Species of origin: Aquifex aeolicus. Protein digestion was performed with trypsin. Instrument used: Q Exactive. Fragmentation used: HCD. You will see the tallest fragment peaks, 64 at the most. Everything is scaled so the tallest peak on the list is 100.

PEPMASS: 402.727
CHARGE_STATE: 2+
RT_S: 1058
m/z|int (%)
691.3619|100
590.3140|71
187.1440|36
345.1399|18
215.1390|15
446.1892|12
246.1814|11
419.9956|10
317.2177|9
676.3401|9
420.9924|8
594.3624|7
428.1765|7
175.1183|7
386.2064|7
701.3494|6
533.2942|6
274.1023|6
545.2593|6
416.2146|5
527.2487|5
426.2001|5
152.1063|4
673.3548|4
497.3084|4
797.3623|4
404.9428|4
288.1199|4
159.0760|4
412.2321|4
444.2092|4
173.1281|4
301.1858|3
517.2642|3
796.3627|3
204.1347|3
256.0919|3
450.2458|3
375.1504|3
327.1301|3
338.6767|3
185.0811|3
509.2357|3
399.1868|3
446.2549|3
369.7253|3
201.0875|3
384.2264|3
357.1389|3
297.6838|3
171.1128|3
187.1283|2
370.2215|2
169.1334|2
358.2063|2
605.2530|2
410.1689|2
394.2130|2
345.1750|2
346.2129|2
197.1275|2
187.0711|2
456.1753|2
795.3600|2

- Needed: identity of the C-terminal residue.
  K, that is, lysine.

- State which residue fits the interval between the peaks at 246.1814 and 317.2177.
  The distance between the peaks is 71.0363, which fits the residue mass of alanine (A), 71.0371.

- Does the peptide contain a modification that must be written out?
  No.

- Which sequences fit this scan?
  ITGSEAVK
Reliability: high

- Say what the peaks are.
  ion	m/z
y2+	246.1814
y3+	317.2177
y5+	533.2942
y6+	590.3140
y7+	691.3619
b2+	215.1390
y7-H2O+	673.3548
b2-H2O+	197.1275
a2+	187.1440
precursor-NH3++	394.2130
internal TG	159.0760
internal AV	171.1128
internal EA	201.0875
internal GSE-H2O	256.0919
internal GSE	274.1023
internal SEA	288.1199
internal GSEA	345.1399
internal TGSE	375.1504

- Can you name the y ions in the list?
  y2, y3, y5, y6 and y7.

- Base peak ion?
  The peak at m/z 691.3619 comes from y7+, that is, the last 7 residues (TGSEAVK), charge 1+.